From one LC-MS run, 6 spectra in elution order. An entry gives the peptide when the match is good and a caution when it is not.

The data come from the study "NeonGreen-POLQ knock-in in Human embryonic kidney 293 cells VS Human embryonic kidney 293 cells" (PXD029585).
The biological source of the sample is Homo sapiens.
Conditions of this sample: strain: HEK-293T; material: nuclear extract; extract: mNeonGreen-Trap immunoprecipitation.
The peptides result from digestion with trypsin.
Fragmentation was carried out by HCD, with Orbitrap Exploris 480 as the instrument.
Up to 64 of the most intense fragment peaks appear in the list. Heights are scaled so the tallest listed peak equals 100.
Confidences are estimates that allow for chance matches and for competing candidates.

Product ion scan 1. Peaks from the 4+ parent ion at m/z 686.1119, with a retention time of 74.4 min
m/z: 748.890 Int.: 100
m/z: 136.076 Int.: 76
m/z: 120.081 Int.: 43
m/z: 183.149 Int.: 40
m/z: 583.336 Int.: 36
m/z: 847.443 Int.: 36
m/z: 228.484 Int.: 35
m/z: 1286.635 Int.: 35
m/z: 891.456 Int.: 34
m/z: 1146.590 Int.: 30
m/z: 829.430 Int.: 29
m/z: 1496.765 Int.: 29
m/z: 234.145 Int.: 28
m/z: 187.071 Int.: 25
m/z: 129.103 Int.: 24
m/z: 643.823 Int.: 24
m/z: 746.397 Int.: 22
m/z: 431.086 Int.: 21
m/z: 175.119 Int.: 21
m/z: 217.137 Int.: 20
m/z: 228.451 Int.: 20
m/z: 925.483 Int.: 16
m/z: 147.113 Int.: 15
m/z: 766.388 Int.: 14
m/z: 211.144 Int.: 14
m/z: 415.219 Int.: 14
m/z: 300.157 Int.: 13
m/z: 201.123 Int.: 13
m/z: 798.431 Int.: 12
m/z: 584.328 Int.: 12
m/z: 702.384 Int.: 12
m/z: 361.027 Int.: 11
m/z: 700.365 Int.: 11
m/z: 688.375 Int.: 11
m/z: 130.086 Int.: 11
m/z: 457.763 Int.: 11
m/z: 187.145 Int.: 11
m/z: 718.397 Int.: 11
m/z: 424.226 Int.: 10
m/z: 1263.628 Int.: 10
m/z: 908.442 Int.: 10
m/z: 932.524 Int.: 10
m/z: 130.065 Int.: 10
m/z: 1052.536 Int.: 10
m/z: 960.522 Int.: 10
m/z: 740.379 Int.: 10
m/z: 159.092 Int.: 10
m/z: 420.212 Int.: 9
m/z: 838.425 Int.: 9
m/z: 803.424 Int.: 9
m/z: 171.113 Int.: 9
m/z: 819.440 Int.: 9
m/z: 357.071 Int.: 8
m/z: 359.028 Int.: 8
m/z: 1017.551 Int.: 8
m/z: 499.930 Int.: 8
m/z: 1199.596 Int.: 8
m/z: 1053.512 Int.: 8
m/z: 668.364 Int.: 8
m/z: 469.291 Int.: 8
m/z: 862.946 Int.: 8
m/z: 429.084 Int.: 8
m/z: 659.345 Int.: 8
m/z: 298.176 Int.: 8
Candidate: ARQLNYTIGEVPISFVDRVYGESK (confidence 99%)
Molecular formula: C123H193N33O38
Calculated mass: 2740.4184 Da
Mass error: +0.0 ppm
Backbone bonds with an ion: 15 of 23
Organism: Homo sapiens
Order not shown by the fragments: A1-L4, V16-Y20, G21-E22
What each peak is: imm. F 120.081; y1-H2O 129.103; y1-NH3 130.086; imm. Y 136.076; y1 147.113; int. IG 171.113; int. PI-CO 183.149; int. GE 187.071; int. IS 201.123; int. PI 211.144; y2 234.145; int. PIS 298.176; int. IGE 300.157; b7-H2O^2 415.219; y4 420.212; b7^2 424.226; b4 469.291; b5 583.336; y11^2 643.823; int. PISFVD 659.345; y12^2 700.365; a6 718.397; y13-NH3^2 740.379; b6 746.397; y13^2 748.890; y14^2 798.431; b7-H2O 829.430; b7 847.443; y15^2 862.946; y16^2 891.456; b8 960.522; b9 1017.551; y9 1052.536; b10 1146.590; y10 1199.596; y11 1286.635; y13 1496.765

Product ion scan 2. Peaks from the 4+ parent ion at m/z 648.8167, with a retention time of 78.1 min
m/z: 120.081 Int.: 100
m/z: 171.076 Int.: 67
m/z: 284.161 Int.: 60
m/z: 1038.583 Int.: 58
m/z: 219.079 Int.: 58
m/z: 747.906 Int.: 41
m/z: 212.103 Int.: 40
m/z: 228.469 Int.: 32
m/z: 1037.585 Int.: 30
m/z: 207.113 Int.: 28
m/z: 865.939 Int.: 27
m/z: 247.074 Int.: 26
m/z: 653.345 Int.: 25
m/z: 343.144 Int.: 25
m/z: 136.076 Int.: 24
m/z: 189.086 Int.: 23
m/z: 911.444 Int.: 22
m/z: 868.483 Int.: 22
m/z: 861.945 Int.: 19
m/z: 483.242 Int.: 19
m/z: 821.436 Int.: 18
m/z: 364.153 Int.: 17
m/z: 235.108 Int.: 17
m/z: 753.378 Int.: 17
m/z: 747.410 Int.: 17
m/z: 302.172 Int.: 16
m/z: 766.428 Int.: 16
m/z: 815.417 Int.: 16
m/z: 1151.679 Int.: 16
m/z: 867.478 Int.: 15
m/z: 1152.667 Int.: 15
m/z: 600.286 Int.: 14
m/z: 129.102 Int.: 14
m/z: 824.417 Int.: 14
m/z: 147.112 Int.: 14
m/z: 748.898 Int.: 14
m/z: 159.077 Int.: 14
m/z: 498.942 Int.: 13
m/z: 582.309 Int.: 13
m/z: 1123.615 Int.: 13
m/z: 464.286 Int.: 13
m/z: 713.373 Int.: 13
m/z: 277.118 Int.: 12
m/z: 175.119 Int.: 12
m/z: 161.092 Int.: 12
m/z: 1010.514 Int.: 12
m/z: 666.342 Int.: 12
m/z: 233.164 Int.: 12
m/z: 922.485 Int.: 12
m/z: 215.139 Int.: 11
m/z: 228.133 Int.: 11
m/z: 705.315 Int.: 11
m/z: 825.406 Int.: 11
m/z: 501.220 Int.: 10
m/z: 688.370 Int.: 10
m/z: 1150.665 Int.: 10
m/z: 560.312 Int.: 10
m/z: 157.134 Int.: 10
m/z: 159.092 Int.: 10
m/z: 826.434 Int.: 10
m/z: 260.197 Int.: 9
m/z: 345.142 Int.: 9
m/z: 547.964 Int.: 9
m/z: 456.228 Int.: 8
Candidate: DMFSFEIPEHHVIVSASSDGFIK (confidence 99%)
Molecular formula: C118H174N28O36S
Calculated mass: 2591.2366 Da
Mass error: +0.4 ppm
Backbone bonds with an ion: 11 of 22
Organism: Homo sapiens
Order not shown by the fragments: D1-M2, F3-I7, P8-E9, H10-I13, S18-D19, G20-F21
What each peak is: imm. F 120.081; y1-H2O 129.102; y1 147.112; a2 219.079; b2 247.074; y2 260.197; int. SFE 364.153; y9^2 456.228; y4 464.286; int. PEHH 501.220; int. PEHHV 600.286; y6 666.342; int. PEHHVI 713.373; y14^2 748.898; y7 753.378; y8 824.417; y16^2 861.945; y9 911.444; y10 1010.514

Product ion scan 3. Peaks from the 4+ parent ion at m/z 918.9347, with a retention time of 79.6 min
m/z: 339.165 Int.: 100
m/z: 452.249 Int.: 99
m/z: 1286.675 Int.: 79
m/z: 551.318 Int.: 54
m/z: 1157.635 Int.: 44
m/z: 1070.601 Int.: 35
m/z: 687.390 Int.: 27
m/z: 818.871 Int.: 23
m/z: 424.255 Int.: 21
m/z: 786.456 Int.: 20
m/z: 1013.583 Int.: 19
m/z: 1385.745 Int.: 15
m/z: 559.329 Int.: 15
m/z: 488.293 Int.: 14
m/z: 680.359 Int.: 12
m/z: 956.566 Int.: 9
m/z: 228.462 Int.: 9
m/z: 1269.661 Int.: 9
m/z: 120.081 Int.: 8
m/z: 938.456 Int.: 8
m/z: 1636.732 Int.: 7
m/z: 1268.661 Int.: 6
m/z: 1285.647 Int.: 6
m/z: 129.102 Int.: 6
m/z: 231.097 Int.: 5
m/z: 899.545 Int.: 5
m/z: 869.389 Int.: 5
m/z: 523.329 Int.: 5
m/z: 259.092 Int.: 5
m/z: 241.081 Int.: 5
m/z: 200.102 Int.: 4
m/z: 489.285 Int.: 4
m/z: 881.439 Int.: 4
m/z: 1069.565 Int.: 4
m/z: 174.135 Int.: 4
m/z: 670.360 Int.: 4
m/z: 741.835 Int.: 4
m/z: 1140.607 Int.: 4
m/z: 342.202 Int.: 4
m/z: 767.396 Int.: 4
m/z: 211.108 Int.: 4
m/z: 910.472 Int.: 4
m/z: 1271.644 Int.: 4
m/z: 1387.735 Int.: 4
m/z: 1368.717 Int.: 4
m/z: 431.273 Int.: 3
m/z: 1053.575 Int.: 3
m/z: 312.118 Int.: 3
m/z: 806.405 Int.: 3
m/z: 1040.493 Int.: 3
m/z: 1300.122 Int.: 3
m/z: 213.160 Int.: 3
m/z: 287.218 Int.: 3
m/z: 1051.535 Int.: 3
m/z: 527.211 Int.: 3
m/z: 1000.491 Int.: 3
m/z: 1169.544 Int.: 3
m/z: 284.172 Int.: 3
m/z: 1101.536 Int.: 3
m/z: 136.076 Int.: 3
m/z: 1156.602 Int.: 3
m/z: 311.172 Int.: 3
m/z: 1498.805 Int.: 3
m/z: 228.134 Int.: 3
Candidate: EEAQSLEDLAGFKELFQTPGPSEESMTDEKTTK (confidence 60%); another sequence or form (confidence 40%)
What each peak is: imm. F 120.081; y1-H2O 129.102; a2 231.097; b2-H2O 241.081; b2 259.092; b3-H2O 312.118; b5-H2O 527.211; y13^2 741.835; y15^2 818.871; y16^2 869.389; y9 1040.493; y10 1169.544; y15 1636.732

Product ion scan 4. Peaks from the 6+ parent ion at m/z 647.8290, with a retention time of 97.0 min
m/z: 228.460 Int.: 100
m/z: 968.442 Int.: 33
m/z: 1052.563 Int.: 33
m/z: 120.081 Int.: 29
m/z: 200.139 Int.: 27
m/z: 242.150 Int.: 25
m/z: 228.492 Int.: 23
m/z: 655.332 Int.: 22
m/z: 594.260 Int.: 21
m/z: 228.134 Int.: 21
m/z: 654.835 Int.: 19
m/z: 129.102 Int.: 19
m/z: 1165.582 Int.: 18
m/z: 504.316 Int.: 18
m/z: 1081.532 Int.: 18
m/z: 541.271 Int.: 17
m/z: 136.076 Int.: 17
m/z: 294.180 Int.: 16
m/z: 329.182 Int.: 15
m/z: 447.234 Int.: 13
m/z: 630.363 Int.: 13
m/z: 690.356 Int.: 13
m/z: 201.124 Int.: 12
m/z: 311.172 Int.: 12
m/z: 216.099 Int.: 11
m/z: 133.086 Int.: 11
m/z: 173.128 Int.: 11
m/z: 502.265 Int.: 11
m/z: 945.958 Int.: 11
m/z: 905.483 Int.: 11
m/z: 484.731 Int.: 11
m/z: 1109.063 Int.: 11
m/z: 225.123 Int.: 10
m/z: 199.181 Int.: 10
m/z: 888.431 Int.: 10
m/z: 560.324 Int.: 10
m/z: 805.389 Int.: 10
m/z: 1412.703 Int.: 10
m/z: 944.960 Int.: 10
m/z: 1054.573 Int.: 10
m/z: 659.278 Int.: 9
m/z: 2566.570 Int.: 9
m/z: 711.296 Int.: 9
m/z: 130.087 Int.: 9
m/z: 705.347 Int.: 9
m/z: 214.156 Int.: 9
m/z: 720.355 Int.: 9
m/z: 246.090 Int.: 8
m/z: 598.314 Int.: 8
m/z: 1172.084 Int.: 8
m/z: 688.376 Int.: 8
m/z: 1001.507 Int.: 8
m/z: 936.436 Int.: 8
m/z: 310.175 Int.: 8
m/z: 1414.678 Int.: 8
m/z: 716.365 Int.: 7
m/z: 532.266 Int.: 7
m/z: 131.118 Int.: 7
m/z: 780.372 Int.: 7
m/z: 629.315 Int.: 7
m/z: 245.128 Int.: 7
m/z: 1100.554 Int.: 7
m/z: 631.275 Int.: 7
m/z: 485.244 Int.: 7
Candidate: LSQILTDFPKLDDIHPFYADLMNILYDKDHYK (confidence 90%)
Molecular formula: C181H269N41O52S
Calculated mass: 3880.9386 Da
Mass error: -2.1 ppm
Backbone bonds with an ion: 11 of 31
Organism: Homo sapiens
Order not shown by the fragments: L1-S2, I4-D20, N23-I24, K28-D29, Y31-K32
What each peak is: imm. F 120.081; y1-H2O 129.102; y1-NH3 130.087; imm. Y 136.076; a2 173.128; b2 201.124; y2 310.175; b3-H2O 311.172; b3 329.182; y3 447.234; y7^2 484.731; y8-H2O^2 532.266; y8^2 541.271; int. PFYAD 594.260; y10^2 654.835; y10^2 isotope 655.332; y5 690.356; y11^2 720.355; y6 805.389; y7 968.442; y8 1081.532; b20^2 1165.582

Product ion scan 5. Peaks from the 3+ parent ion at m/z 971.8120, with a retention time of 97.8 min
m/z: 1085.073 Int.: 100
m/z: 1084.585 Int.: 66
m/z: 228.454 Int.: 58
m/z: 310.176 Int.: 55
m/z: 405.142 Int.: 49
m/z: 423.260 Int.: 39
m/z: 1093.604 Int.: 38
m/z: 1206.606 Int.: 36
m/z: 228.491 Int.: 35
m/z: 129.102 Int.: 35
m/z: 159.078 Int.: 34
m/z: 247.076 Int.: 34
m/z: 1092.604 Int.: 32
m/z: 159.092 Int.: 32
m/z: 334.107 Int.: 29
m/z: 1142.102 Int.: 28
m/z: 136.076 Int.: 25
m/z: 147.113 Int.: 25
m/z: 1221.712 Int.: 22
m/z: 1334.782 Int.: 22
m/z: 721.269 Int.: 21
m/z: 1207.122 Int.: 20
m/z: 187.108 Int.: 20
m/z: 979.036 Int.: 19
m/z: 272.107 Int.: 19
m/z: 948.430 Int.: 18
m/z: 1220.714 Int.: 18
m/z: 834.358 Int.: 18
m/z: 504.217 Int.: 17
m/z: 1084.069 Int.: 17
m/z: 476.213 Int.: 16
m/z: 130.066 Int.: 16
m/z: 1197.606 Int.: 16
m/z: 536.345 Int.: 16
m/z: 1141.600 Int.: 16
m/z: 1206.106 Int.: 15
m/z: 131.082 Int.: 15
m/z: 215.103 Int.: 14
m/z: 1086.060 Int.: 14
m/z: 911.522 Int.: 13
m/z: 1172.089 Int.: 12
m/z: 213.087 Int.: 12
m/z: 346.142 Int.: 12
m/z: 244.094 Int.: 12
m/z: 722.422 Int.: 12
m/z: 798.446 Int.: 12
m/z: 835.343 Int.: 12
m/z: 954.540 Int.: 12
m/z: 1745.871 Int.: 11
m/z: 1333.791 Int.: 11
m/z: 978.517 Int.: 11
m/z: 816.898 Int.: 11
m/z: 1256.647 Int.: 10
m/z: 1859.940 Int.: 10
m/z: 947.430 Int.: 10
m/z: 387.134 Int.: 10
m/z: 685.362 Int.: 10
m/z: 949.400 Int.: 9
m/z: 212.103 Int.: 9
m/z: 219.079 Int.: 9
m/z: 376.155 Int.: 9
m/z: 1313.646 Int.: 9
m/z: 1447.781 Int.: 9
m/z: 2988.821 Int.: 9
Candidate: ASMDVENPDYSEEILKGELAWIIYK (confidence 99%)
Molecular formula: C132H201N29O43S
Calculated mass: 2912.4154 Da
Mass error: -0.4 ppm
Backbone bonds with an ion: 12 of 24
Organism: Homo sapiens
Order not shown by the fragments: A1-S2, M3-D4, E6-N7, P8-I14, G17-A20
What each peak is: y1-H2O 129.102; a2 131.082; imm. Y 136.076; y1 147.113; b2 159.078; imm. W 159.092; b3-H2O 272.107; y2 310.176; int. SMD 334.107; int. MDV 346.142; b4-H2O 387.134; b4 405.142; y3 423.260; b5 504.217; y4 536.345; int. PDYSEE 721.269; y5 722.422; y18^2 1084.069; y9 1092.604; y9 isotope 1093.604; y10 1220.714; y10 isotope 1221.712; y11 1333.791

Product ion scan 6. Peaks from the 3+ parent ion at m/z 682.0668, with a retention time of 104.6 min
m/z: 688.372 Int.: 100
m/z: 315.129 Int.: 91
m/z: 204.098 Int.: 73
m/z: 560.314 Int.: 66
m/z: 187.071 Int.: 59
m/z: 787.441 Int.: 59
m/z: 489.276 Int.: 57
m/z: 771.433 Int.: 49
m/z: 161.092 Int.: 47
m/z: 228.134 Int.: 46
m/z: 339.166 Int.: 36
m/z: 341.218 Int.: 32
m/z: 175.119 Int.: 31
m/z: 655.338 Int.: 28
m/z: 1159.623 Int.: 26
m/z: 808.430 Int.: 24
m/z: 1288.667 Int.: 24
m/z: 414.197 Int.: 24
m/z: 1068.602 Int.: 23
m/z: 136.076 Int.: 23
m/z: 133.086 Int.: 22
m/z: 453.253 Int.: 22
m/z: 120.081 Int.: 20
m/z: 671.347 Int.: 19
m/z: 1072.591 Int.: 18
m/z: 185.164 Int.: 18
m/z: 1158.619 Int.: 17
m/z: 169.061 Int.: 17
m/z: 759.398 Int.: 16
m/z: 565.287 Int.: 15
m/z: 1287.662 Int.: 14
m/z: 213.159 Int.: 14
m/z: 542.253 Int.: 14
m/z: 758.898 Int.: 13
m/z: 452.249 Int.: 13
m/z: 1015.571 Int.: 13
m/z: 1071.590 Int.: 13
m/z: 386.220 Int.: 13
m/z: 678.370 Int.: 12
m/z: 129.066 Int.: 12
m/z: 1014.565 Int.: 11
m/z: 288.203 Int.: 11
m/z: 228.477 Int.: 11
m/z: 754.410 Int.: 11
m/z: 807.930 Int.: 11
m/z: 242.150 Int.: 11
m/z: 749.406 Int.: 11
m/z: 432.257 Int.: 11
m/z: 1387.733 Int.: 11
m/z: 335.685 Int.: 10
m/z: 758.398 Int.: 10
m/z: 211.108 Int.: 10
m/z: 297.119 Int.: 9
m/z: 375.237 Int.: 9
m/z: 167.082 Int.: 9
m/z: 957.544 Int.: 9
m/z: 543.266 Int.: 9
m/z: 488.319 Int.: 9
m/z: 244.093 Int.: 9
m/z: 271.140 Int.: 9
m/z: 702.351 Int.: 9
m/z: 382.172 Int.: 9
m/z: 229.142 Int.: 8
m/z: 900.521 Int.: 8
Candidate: LVQLVYFLPSLPADLLSR (confidence 90%)
Molecular formula: C98H158N22O25
Calculated mass: 2043.1768 Da
Mass error: +0.8 ppm
Backbone bonds with an ion: 7 of 17
Organism: Homo sapiens
Order not shown by the fragments: L1-V2, L4-L8, P9-L11, P12-D14, L16-S17
What each peak is: imm. F 120.081; imm. Y 136.076; y1 175.119; a2 185.164; b2 213.159; b3 341.218; y3 375.237; y7^2 386.220; y4 488.319; y7-NH3 754.410; y7 771.433; y14-NH3^2 787.441; y17-NH3^2 957.544; y10 1068.602